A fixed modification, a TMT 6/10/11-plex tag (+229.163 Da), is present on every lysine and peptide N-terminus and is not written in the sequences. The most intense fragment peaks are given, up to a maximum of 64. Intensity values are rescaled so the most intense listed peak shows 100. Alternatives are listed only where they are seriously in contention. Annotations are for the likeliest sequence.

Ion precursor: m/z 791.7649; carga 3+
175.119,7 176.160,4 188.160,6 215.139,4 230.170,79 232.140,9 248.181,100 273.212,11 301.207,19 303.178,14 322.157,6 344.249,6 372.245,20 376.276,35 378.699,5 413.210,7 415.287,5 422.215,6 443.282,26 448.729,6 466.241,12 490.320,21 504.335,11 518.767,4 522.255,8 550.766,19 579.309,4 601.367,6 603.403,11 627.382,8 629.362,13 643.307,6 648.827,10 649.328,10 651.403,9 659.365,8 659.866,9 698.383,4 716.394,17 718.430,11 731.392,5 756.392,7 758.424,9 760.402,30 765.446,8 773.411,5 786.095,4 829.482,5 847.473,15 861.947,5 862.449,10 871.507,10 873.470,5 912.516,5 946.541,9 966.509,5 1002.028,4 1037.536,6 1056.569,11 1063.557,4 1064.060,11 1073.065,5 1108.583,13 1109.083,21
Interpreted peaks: y1 = 376.276, y2 = 490.320, y3 = 603.403, y4 = 718.430, y5 = 847.473, y6 = 946.541, b3 = 643.307, b3++ = 322.157, b4 = 756.392, b4++ = 378.699, b5++ = 422.215, b7++ = 522.255, b8++ = 550.766, b3-CH4SO = 579.309, b5-H2O++ = 413.210, b6-H2O++ = 448.729, b10-H2O++ = 648.827, precursor-NH3+++ = 786.095, whole tag = 230.170, b10-H2O++ 13C = 649.328
Peptide: M[Oxidation]HEISAEGITLVEDINK
Posterior probability: 0.99
Competing matches: none found
Modified residues: oxidation on M1
Formula: C97[13C]8H175N23[15N]2O34S
Bond coverage: 11 of 16
Protein: Protein ROP (Rop, Q07327)
Residues: 58-74
Protein's organism: Drosophila melanogaster
Neutral mass: 2372.273 Da
Residues whose order the peaks leave open: M1-E3, A6-E7, I9-L11

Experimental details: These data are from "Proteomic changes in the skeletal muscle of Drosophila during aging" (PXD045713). The analysed material came from Drosophila melanogaster. The proteins underwent trypsin digestion. The mass spectrometer used was Orbitrap Fusion, with HCD as the fragmentation method.